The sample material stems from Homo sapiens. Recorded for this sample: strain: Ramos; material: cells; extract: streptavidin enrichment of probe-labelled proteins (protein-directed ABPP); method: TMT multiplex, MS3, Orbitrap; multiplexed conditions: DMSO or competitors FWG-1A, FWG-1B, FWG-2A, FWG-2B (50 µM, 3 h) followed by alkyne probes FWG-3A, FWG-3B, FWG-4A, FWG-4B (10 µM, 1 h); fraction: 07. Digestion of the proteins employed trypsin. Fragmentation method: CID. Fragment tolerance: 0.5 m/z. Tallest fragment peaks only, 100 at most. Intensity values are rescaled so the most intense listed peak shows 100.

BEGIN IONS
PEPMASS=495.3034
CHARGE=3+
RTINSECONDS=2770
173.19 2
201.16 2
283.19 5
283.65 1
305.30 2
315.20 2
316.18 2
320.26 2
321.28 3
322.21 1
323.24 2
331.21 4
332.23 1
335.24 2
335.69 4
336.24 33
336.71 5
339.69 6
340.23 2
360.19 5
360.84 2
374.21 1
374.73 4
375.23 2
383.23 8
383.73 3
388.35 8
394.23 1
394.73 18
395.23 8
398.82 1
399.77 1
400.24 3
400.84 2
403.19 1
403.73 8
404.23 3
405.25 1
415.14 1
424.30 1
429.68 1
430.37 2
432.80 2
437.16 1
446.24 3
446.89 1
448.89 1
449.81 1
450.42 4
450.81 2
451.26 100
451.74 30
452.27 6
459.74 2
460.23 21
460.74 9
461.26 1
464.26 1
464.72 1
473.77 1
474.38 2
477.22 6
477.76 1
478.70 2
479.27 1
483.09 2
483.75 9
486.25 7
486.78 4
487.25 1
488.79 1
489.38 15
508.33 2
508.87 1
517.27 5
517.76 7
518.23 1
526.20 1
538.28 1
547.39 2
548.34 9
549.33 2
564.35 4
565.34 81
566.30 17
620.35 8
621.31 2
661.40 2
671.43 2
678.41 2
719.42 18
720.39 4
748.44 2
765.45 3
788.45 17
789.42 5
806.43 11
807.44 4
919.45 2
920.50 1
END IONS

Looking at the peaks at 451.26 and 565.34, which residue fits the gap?
Difference 114.08, in line with asparagine (N) (residue mass 114.04).

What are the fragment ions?
y_1	451.26
y_2	565.34
y_2²⁺	283.19
y_3	678.41
y_3²⁺	339.69
y_4	765.45
y_4²⁺	383.23
y_5²⁺	432.80
b_3	620.35
b_4	719.42
b_4²⁺	360.19
b_5	806.43
b_5²⁺	403.73
b_6²⁺	460.23
y_2-NH3	548.34
b_5-H2O	788.45
b_5-H2O²⁺	394.73
b_6-H2O²⁺	451.74
precursor-H2O³⁺	489.38
y_2-NH3 iso1	549.33
y_2 iso1	566.30
b_3 iso1	621.31
b_4 iso1	720.39
b_5-H2O iso1	789.42
b_5 iso1	807.44

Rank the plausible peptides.
(tmtpro)-ESVVSINK(tmtpro) (probable, 85%)

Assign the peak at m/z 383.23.
m/z 383.23 is labelled y_4²⁺, which refers to the last 4 residues (SINK), charge 2+.

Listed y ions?
y1, y2, y3, y4 and y5.

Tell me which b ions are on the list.
b3, b4, b5 and b6.